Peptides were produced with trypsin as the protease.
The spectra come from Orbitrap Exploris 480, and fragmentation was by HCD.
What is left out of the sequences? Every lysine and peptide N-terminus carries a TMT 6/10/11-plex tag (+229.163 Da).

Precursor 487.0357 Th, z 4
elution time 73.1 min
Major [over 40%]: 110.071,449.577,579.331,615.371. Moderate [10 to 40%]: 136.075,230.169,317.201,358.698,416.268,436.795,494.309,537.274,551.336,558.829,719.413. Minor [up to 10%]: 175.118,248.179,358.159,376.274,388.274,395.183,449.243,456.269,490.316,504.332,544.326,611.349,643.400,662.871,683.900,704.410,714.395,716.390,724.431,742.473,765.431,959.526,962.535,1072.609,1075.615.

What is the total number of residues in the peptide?
Its length is 12 residues.

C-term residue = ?
Lysine (K)

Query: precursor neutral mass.
Applying (m/z − 1.00728) × 4 yields 1944.114 Da.

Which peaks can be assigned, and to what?
376.27 = y1 +K | 504.33 = y2 +Q | 436.80 = y5(2+) +IVR | 494.31 = y6(2+) +D | 558.83 = y7(2+) +E | 615.37 = y8(2+) +L | 683.90 = y9(2+) +H | 456.27 = y9(3+) | 765.43 = y10(2+) +Y | 317.20 = b1 +S | 416.27 = b2 +V | 579.33 = b3 +Y | 716.39 = b4 +H | 358.70 = b4(2+) | 537.27 = b7(2+) +LED | 643.40 = y3-NH3 | 742.47 = y4-NH3 | 388.27 = a2 | 551.34 = a3 | 358.16 = int. LED | 110.07 = immonium H | 136.08 = immonium Y | 230.17 = intact tag

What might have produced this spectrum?
SVYHLEDIVRQK [0.99]

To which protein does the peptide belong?
E3 ubiquitin-protein ligase TRIP12 (TRIP12, Q14669), residues 1748 to 1759.

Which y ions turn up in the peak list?
y1, y2, y5, y6, y7, y8, y9 and y10.

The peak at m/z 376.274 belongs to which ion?
The m/z 376.274 peak is y1, meaning the last residue (K), charge 1+.

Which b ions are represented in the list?
b1, b2, b3, b4 and b7.